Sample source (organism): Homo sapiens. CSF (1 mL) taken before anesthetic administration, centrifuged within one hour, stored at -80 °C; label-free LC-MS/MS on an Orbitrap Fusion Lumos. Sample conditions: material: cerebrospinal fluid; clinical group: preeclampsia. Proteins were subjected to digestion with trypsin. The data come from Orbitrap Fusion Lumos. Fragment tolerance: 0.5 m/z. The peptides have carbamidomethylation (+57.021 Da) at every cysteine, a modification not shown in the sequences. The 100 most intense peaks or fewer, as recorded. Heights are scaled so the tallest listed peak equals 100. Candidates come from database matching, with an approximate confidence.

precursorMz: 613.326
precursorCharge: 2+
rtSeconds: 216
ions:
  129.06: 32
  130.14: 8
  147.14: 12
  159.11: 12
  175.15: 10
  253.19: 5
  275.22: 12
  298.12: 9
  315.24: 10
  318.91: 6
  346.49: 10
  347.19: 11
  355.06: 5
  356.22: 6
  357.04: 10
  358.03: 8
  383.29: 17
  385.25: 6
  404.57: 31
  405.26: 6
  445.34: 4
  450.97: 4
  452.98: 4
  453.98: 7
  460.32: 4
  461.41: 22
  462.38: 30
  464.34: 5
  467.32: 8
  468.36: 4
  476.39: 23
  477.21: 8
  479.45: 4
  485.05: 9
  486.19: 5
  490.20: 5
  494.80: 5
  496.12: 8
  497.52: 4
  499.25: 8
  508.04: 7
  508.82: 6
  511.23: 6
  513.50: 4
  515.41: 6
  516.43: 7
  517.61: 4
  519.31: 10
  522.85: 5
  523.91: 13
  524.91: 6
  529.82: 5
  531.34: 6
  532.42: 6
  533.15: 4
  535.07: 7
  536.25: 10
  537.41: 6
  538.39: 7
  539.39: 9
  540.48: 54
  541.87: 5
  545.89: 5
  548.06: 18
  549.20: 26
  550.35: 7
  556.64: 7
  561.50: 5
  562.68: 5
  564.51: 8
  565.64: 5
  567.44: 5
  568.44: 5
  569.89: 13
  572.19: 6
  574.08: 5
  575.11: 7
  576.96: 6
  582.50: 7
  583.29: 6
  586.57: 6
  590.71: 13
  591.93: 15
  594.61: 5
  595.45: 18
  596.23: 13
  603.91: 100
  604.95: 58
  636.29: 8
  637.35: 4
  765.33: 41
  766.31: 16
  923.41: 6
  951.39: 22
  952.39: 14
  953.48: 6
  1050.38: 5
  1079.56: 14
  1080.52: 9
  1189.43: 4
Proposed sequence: LRDNHEWKK (prob. 99%)
Elemental formula: C54H84N18O15
Share of listed intensity explained: 39%
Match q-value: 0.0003
Organism: Homo sapiens
Observed mass: 1224.637 Da
Order not shown by the fragments: L1-D3
Interpreted peaks: 129.06 (y1-H2O); 147.14 (y1); 159.11 (W immonium); 253.19 (b2-NH3); 275.22 (y2); 383.29 (b6++); 385.25 (b3); 461.41 (y3); 476.39 (b7++); 499.25 (b4); 540.48 (b8++); 603.91 (prec-H2O++); 636.29 (b5); 637.35 (b5 13C); 765.33 (b6); 766.31 (b6 13C); 951.39 (b7); 952.39 (b7 13C); 1079.56 (b8); 1080.52 (b8 13C)